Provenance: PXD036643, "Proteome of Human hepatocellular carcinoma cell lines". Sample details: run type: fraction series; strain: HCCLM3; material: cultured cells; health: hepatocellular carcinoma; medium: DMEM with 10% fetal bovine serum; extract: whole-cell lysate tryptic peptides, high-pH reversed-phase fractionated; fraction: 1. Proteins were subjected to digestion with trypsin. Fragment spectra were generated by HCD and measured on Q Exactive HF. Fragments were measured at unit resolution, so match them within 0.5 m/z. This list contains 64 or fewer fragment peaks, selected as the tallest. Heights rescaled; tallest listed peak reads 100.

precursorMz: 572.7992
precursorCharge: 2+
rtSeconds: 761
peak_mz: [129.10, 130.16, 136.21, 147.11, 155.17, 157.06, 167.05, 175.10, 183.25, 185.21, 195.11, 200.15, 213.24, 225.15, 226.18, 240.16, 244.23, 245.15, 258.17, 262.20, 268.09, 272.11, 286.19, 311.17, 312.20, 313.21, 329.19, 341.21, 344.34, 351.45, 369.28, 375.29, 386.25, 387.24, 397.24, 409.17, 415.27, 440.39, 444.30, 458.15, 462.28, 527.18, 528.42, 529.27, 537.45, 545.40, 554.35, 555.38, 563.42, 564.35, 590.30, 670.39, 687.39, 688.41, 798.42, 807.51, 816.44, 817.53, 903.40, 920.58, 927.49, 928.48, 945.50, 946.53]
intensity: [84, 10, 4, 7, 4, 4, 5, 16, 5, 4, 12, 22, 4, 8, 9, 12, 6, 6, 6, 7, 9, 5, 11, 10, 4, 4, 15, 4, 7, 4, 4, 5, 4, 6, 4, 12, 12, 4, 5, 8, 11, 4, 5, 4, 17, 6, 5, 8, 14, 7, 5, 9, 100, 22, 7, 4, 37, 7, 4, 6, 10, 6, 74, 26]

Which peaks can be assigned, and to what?
157.06 (y1-H2O) | 175.10 (y1) | 183.25 (b2-NH3) | 200.15 (b2) | 244.23 (y2-H2O) | 262.20 (y2) | 311.17 (b3-H2O) | 329.19 (b3) | 344.34 (y6²⁺) | 375.29 (y3) | 444.30 (y4-H2O) | 458.15 (b4) | 462.28 (y4) | 537.45 (y9²⁺) | 555.38 (b5) | 590.30 (y5) | 670.39 (y6-NH3) | 687.39 (y6) | 688.41 (y6 M+1) | 798.42 (y7-H2O) | 816.44 (y7) | 817.53 (y7 M+1) | 927.49 (y8-H2O) | 945.50 (y8) | 946.53 (y8 M+1)

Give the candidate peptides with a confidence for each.
AKEEPQSISR, confident, 99%

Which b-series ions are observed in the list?
b2, b3, b4 and b5.

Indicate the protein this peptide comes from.
Lipid droplet assembly factor 1 (LDAF1, Q96B96), residues 2 to 11.

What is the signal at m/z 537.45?
m/z 537.45 is identified as y9²⁺, representing the last 9 residues (KEEPQSISR), charge 2+.